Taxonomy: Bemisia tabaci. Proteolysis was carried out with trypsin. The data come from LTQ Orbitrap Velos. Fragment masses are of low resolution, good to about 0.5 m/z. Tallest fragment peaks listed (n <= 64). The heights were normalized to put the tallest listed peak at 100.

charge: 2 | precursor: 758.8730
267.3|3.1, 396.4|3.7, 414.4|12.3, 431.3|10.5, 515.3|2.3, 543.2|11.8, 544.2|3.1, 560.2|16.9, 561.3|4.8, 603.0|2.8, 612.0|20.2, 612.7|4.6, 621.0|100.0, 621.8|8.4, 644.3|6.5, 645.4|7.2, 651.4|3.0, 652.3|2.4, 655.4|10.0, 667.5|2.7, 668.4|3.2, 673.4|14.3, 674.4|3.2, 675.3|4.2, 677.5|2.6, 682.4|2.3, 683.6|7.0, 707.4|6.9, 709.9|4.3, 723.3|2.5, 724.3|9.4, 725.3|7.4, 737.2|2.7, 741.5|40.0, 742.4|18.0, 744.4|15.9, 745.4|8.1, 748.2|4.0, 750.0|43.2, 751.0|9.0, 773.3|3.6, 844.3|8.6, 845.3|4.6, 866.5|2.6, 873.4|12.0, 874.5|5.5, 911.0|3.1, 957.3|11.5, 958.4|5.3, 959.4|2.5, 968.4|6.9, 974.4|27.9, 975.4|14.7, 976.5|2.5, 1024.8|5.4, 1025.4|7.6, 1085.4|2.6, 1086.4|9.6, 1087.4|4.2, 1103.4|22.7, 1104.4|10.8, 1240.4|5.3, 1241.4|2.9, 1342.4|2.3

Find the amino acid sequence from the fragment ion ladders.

Given a precursor m/z of 758.8730 and a charge of 2+, the neutral mass equals 1515.731 Da.

Beginning at water plus a proton (19.018), read the y ions from the C-terminus:
y(n) 431.3: +412.3 = an open gap
y(n) 560.2: +128.9 = E
y(n) 673.4: +113.2 = L/I
y(n) 744.4: +71.0 = A
y(n) 873.4: +129.0 = E
y(n) 974.4: +101.0 = T
y(n) 1103.4: +129.0 = E
Remainder from the last y ion to MH+: 413.3 = an open gap

The b ladder begins at 1.007 (a proton) and is read from the N-terminus:
b(n) 543.2: +542.2 = an open gap
b(n) 644.3: +101.1 = T
b(n) 773.3: +129.0 = E
b(n) 844.3: +71.0 = A
b(n) 957.3: +113.0 = L/I
b(n) 1086.4: +129.1 = E
b(n) 1342.4: +256.0 = perhaps K/Q + K/Q
Beyond the last b ion, up to the whole peptide (MH+, less water): 156.3 = R

Reading, N- to C-terminus: [413.3 Da]ETEALE[256.0 Da]R (unresolved stretches are given as masses). L = Leu or Ile.

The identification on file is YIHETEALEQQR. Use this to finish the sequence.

YIH accounts for the 413.3 gap (calc. 413.206).
QQ accounts for the 256.0 gap (calc. 256.117).
The peptide's calculated mass is 1515.732 Da.

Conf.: 99%
Ion assignments: {"431.3": "y3", "515.3": "a4", "543.2": "b4", "544.2": "b4 isotope", "560.2": "y4", "561.3": "y4 isotope", "612.0": "y10-H2O++", "621.0": "y10++", "644.3": "b5", "655.4": "y5-H2O", "673.4": "y5", "674.4": "y5 isotope", "677.5": "y11++", "744.4": "y6", "745.4": "y6 isotope", "750.0": "precursor-H2O++", "773.3": "b6", "844.3": "b7", "845.3": "b7 isotope", "873.4": "y7", "874.5": "y7 isotope", "957.3": "b8", "958.4": "b8 isotope", "974.4": "y8", "975.4": "y8 isotope", "1085.4": "y9-H2O", "1086.4": "b9", "1087.4": "b9 isotope", "1103.4": "y9", "1104.4": "y9 isotope", "1342.4": "b11"}